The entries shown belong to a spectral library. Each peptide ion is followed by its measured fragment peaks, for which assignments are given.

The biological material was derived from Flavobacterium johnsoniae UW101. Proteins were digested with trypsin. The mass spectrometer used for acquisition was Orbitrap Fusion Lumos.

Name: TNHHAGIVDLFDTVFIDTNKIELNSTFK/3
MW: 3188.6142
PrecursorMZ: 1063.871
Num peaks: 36
172.757 20
177.420 25
208.606 24
209.102 29 internal-HA
246.598 23
262.948 25
281.972 24
282.828 25
294.180 38 y2
316.792 25
345.367 28
346.138 33
353.155 100 b3
399.221 30
439.010 30
462.219 49 a4
473.228 70 b9 2+
482.260 28 y4
490.213 51 b4
529.772 46 b10 2+
561.250 45 b5
564.945 28
619.279 27
702.336 67 b13-H2O 2+
709.386 45 y6
712.343 30
731.356 53 b7
838.427 56 y7
945.447 85 b9
951.508 68 y8
1058.532 74 b10
1294.681 37 y11
1409.710 52 y12
1522.800 53 y13
1669.860 43 y14
1977.659 30
Confidence: very strong, 99%

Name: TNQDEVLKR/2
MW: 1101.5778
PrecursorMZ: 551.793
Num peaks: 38
105.978 9
108.623 9
109.478 9
110.071 35
113.317 11
119.757 11
129.101 100
140.854 12
147.112 22
158.688 15
175.118 58 y1
178.217 21
187.792 13
193.260 14
199.071 14 b2-NH3
216.097 16 b2
244.092 43
314.456 17
340.305 15
362.644 20
363.171 15
401.210 33
403.091 17
416.296 22 y3
435.244 21 y7-H2O 2+
435.738 30 y7-NH3 2+
473.386 15
484.248 16
515.364 18 y4
528.697 16
529.309 25
543.279 19 precursor-NH3 2+
644.408 33 y5
746.395 16
759.432 56 y6
860.469 20
870.461 35 y7-NH3
887.491 31 y7
Confidence: very strong, 99%

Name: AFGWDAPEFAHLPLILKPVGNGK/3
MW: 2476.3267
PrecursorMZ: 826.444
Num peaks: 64
159.090 43 Imm-W
191.117 61 a2
211.143 9 internal-LP
216.112 15 internal-GW-CO
219.112 22 b2
223.154 5 internal-HL-CO
227.102 9 internal-PE
244.107 21 internal-GW
251.149 13 internal-HL
276.133 12 b3
302.112 6 internal-WD
318.176 6 y3
322.186 5 internal-AHL
324.227 18 internal-LPL
356.170 6 internal-FAH
359.133 26 internal-GWD
374.169 10 internal-PEF
375.197 15 y4
417.212 4
434.216 7
437.309 7 internal-LPLI
443.224 5
445.207 14 internal-APEF
506.200 5 internal-FGWD
553.307 9
554.284 6
565.405 9 internal-PLILK
571.317 81 y6
582.264 19 internal-PEFAH
631.266 4
653.298 8
667.353 12
683.384 5
695.347 31 internal-PEFAHL
699.413 21 y7
761.524 5
766.385 11
768.325 12
802.482 5 y15 2+
812.495 15 y8
858.494 4 y16-NH3 2+
881.412 11
905.477 5
915.530 17 y17 2+
916.029 23 y17 2+ iso1
925.581 7 y9
945.523 4
951.045 10 y18 2+
951.553 13 y18 2+ iso1
1008.562 12 y19 2+
1011.429 8
1080.516 4
1083.539 4
1117.697 5
1118.698 11
1121.591 5 y21-NH3 2+
1124.507 11
1130.110 8 y21 2+
1130.613 15 y21 2+ iso1
1135.712 100 y11
1248.799 15 y12
1260.745 5
1385.850 8 y13
1386.856 9 y13 iso1
Confidence: very strong, 99%

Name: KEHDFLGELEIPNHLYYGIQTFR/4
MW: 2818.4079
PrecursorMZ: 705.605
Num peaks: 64
175.118 9 y1
187.070 9 internal-GE
197.128 6
212.102 8 internal-PN
215.138 14 internal-EL-CO
223.154 6 internal-HL-CO
235.082 5
243.133 16 internal-EL
251.149 8 internal-HL
252.108 10 internal-NH
253.092 6 internal-HD
280.103 4
300.154 9 internal-LGE
321.166 5
332.134 7
349.160 20 internal-PNH
365.192 5 internal-NHL
371.696 10
385.693 6 b6 2+
393.186 10
395.201 5 b3
414.206 5 b7 2+
423.233 9 y3
434.249 7
445.216 5
462.244 15 internal-IPNH
464.728 5
478.725 18 b8 2+
510.228 12 b4
535.268 7 b9 2+
551.291 17 y4
599.787 7 b10 2+
625.305 8 internal-PNHLY
649.334 11 y10 2+
657.295 15 b5
664.376 4 y5
699.305 4
711.346 7
721.395 34 y6
742.385 5 a6
746.370 10 y12-NH3 2+
746.870 11 y12-NH3 2+ iso1
754.882 27 y12 2+
770.378 14 b6
788.367 5 internal-PNHLYY
811.423 9 y13 2+
827.399 9 b7
845.388 4
867.434 8 y7-NH3
884.456 57 y7
932.483 5 y15 2+
956.440 34 b8
958.458 6
962.486 4
1030.498 4 y8-NH3
1047.518 100 y8
1069.521 10 b9
1159.670 5
1160.599 52 y9
1198.563 16 b10
1297.656 13 y10
1311.648 6 b11
1411.696 6 y11
1508.748 26 y12
Confidence: very strong, 99%